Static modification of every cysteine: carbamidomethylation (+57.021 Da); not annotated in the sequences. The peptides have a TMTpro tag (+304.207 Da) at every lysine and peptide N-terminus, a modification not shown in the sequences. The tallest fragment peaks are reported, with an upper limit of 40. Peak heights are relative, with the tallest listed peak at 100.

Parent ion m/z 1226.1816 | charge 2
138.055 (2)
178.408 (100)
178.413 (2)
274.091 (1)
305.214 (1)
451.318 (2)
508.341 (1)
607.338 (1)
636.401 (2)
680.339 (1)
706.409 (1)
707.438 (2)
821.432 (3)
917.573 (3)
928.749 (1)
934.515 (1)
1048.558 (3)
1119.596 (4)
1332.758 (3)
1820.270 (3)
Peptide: SQSVDINAPGFNPLAGAGK
Conf.: very high, 99%
Modified residues: only the fixed ones
Elemental formula: C96[13C]14H177N25[15N]4O33
Calculated monoisotopic mass: 2450.3415 Da
Mass error: +2.9 ppm
Intensity explained: 19%
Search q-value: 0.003
Source protein: Oxidation resistance protein 1 (OXR1, Q8N573)
Interpreted peaks: b8 (1119.596), y11 (1332.758), y7 (917.573), b5 (821.432), b7 (1048.558), y1 (451.318), y5 (707.438), y4 (636.401), y2 (508.341), b6 (934.515), b4 (706.409), b3 (607.338), cleaved tag (305.214)

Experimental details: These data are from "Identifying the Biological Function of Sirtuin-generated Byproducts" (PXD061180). The sample derives from Homo sapiens. Sample details: strain: HCT116; material: cell lysate; extract: soluble fraction after 48-58 °C heat gradient; multiplexed treatments: water control, O-acetyl-ADP-ribose, ADP-ribose, nicotinamide, NAD, AMP (1 mM each). Digestion of the proteins employed trypsin. Precursors were fragmented using HCD; instrument: Orbitrap Fusion Lumos.